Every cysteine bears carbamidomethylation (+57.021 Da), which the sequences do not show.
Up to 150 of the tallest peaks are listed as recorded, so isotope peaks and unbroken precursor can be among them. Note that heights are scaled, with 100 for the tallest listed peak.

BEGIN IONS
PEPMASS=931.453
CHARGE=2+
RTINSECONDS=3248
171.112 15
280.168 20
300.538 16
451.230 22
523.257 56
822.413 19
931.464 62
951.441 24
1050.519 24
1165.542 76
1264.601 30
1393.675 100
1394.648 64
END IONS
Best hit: GNPTVEVDVELADGSFGR, fairly high, 90%
PTMs: none
Elemental formula: C79H124N22O30
Calculated monoisotopic mass: 1860.8854 Da
Matched intensity: 66%
Source protein: Enolase (eno, A0A9R0P5Q3)
Protein's organism: Amycolatopsis mediterranei
Order not shown by the fragments: G1-V5, L11-D13, G14-R18
Matched peaks: 523.257 y5, 822.413 y8, 951.441 y9, 1050.519 y10, 1165.542 y11, 1264.601 y12, 1393.675 y13, 451.230 b5-H2O

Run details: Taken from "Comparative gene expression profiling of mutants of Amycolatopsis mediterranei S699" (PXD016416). The sample was prepared from Amycolatopsis mediterranei S699. Recorded for this sample: material: cells. enzyme=trypsin. The instrument in this experiment was Q Exactive.